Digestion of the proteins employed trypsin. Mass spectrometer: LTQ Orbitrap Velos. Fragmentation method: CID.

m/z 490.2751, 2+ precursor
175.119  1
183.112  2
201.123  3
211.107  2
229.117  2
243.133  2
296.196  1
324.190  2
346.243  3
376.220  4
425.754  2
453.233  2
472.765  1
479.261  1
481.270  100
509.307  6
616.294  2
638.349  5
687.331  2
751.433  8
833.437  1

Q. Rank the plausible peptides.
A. EVIEYAKK
Match confidence: 0.99

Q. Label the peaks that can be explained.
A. 201.123: a2 | 211.107: b2-H2O | 229.117: b2 | 243.133: internal IE | 324.190: b3-H2O | 346.243: y3 | 376.220: y6++ | 425.754: y7++ | 453.233: b4-H2O | 481.270: precursor-H2O++ | 509.307: y4 | 616.294: b5-H2O | 638.349: y5 | 687.331: b6-H2O | 751.433: y6 | 833.437: b7

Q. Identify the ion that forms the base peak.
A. What appears at m/z 481.270 is precursor-H2O++, namely the whole peptide after loss of water.

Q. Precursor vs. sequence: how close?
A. Error -3.0 ppm vs. calculated m/z 490.2766.

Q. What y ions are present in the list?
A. y3, y4, y5, y6 and y7.